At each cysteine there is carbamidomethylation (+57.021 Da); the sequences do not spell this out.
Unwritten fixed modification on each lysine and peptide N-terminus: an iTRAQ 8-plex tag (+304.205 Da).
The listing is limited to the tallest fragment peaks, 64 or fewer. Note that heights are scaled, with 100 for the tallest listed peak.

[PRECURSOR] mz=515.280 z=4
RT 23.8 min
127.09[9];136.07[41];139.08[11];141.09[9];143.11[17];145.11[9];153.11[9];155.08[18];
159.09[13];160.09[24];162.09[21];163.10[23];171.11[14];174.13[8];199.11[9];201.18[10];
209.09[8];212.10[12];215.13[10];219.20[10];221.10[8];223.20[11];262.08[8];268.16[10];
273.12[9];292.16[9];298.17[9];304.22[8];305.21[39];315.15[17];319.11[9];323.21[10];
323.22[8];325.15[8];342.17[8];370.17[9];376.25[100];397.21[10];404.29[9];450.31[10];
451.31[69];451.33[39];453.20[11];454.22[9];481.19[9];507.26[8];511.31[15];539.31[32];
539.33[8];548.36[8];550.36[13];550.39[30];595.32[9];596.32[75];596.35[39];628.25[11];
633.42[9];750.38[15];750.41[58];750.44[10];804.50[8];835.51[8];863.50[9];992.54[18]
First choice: AYGPGIEPTGNM(ox)VK
Confidence: near certain
Mods: oxidation on M12 | Calculated mass: 2057.1077 Da | Intensity explained: 47% | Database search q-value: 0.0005 | Source protein: Calponin-homology (CH) domain-containing protein (FLNA, A0ABI7VSR4) | Taxon: Felis catus | Observed mass: 2057.091 Da | Order taken from the database: P4-G5, P8-M12
Peak annotations:
127.09[9] <?>;136.07[41] <immonium Y>;139.08[11] <?>;141.09[9] <?>;143.11[17] <?>;145.11[9] <?>;153.11[9] <?>;155.08[18] <?>;
159.09[13] <?>;160.09[24] <?>;162.09[21] <?>;163.10[23] <?>;171.11[14] <int GI>;174.13[8] <?>;199.11[9] <int PT>;201.18[10] <?>;
209.09[8] <?>;212.10[12] <int GPG>;215.13[10] <?>;219.20[10] <?>;221.10[8] <?>;223.20[11] <?>;262.08[8] <?>;268.16[10] <?>;
273.12[9] <int TGN>;292.16[9] <?>;298.17[9] <?>;304.22[8] <?>;305.21[39] <?>;315.15[17] <?>;319.11[9] <?>;323.21[10] <?>;
323.22[8] <?>;325.15[8] <?>;342.17[8] <?>;370.17[9] <int PTGN>;376.25[100] <b1>;397.21[10] <int PGIE>;404.29[9] <?>;450.31[10] <?>;
451.31[69] <y1>;451.33[39] <?>;453.20[11] <?>;454.22[9] <?>;481.19[9] <?>;507.26[8] <?>;511.31[15] <a2>;539.31[32] <b2>;
539.33[8] <?>;548.36[8] <?>;550.36[13] <?>;550.39[30] <y2>;595.32[9] <?>;596.32[75] <b3>;596.35[39] <?>;628.25[11] <?>;
633.42[9] <y3-64>;750.38[15] <?>;750.41[58] <b5>;750.44[10] <?>;804.50[8] <?>;835.51[8] <?>;863.50[9] <b6>;992.54[18] <b7>

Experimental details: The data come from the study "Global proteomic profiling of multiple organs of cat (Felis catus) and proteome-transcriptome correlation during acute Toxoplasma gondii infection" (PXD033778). Source species: Felis catus. The sample: time: 7 days post-infection. Proteins were cut into peptides with trypsin. Which instrument? TripleTOF 5600.